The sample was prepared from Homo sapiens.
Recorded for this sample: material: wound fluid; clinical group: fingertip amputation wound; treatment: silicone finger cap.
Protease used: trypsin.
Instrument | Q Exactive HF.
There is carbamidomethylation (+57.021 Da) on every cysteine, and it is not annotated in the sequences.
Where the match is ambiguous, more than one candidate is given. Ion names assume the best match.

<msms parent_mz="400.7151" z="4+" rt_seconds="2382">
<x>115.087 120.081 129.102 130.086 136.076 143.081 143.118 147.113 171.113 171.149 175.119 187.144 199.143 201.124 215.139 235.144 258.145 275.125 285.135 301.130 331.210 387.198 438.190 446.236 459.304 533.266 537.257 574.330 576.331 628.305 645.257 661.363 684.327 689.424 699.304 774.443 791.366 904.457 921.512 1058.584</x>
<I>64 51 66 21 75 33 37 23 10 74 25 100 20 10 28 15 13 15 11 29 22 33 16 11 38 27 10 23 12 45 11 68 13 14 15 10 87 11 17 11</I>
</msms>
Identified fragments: 115.087 a2, 120.081 immonium F, 129.102 y1-H2O, 130.086 y1-NH3, 136.076 immonium Y, 143.081 b2, 147.113 y1, 387.198 b4-H2O, 438.190 int. YHH, 459.304 y4, 537.257 int. VYHH, 574.330 y5, 661.363 y6, 774.443 y7, 921.512 y8
Rank 1: AAVYHHFISDGVRK 99%
PTMs: none
Precursor error: -0.3 ppm
Share of listed intensity explained: 45%
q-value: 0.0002
Protein: Complement C3 (C3, P01024)
Position in protein: 914-927
Protein's organism: Homo sapiens
Order not shown by the fragments: V3-H6, G11-R13